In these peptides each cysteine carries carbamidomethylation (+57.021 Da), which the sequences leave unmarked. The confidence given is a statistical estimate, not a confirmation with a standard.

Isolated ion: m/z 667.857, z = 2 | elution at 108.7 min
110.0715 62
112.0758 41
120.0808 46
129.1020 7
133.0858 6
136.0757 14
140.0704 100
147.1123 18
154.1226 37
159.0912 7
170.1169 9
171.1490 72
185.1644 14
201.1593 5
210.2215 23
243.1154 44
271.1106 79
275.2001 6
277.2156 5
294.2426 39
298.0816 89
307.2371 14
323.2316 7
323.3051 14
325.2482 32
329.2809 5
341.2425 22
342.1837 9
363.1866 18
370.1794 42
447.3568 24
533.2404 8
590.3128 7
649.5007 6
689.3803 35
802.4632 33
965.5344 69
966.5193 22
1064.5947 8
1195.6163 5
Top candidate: [+42.0106]-PMVYLVNLSEK (confident)
Mods: acetylation on the N-terminus | Chemical formula: C61H99N13O18S | Theoretical neutral mass: 1333.6952 Da | Source protein: Obg-like ATPase 1 (OLA1, Q9NTK5) | Residues: 224-234 | Precursor neutral mass: 1333.699 Da | Stretches of unproven order: N7-L8, S9-E10
Ions assigned:
110.0715 62 n/a
112.0758 41 a1
120.0808 46 n/a
129.1020 7 y1-18
133.0858 6 n/a
136.0757 14 imm Y
140.0704 100 b1
147.1123 18 y1
154.1226 37 n/a
159.0912 7 n/a
170.1169 9 n/a
171.1490 72 n/a
185.1644 14 n/a
201.1593 5 n/a
210.2215 23 n/a
243.1154 44 a2
271.1106 79 b2
275.2001 6 n/a
277.2156 5 n/a
294.2426 39 n/a
298.0816 89 n/a
307.2371 14 n/a
323.2316 7 n/a
323.3051 14 n/a
325.2482 32 n/a
329.2809 5 n/a
341.2425 22 n/a
342.1837 9 a3
363.1866 18 y3
370.1794 42 b3
447.3568 24 n/a
533.2404 8 b4
590.3128 7 y5
649.5007 6 n/a
689.3803 35 y6
802.4632 33 y7
965.5344 69 y8
966.5193 22 n/a
1064.5947 8 y9
1195.6163 5 n/a

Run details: Sample species: Homo sapiens. Sample details: material: cultured cells; method: SILAC triplex (light, medium, heavy), Q Exactive HCD DDA; mixed cell types: embryonic stem cells, embryonic stem cell-derived MSC, bone marrow-derived MSC; extract: cytosolic protein fraction; fraction: 7. Digestion enzyme: trypsin. These are HCD spectra.